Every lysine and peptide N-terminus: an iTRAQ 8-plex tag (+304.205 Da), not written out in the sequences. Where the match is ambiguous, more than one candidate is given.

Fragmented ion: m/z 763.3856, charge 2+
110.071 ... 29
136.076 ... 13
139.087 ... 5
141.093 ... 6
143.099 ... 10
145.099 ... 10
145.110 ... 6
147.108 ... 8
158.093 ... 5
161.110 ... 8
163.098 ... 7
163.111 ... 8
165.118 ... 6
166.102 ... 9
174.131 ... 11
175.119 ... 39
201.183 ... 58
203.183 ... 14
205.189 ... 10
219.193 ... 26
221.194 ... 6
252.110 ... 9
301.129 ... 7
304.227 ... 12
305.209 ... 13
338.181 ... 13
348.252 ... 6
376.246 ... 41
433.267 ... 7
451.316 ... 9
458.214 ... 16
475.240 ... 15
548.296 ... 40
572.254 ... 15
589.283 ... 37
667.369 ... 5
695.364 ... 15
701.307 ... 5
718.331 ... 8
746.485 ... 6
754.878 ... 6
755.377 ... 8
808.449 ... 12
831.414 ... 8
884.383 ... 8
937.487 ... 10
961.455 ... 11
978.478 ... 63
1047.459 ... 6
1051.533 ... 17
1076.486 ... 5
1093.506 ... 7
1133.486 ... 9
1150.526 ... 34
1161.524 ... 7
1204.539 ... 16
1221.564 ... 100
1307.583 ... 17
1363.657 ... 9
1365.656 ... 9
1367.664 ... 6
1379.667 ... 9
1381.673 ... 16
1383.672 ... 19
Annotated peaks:
y1	175.119
y2	338.181
y3	475.240
y4	589.283
y5	718.331
y6	831.414
y7	978.478
y8	1093.506
y9	1150.526
b1	376.246
b2	433.267
b3	548.296
b4	695.364
b5	808.449
b6	937.487
b7	1051.533
y1-NH3	158.093
y3-NH3	458.214
y4-NH3	572.254
y5-NH3	701.307
y7-NH3	961.455
y8-NH3	1076.486
y9-NH3	1133.486
a1	348.252
a4	667.369
precursor-NH3²⁺	754.878
int(NH)	252.110
int(HY)	301.129
Imm-H	110.071
Imm-Y	136.076
precursor-NH3²⁺ iso1	755.377
What it could be:
#1 AGDFLENHYR [near certain, 99%]
PTMs: only the fixed ones; Monoisotopic mass: 1524.7628 Da; Error: -4.0 ppm; Matched intensity: 52%; Bond coverage: 9 of 9; Stretches of unproven order: none

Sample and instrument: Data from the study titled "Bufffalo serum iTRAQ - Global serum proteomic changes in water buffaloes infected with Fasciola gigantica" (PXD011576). Origin (species): Bos taurus. Conditions of this sample: material: serum; extract: abundant protein depletion (ProteoMiner), tryptic peptides. Enzyme: trypsin. These are HCD spectra acquired on LTQ Orbitrap.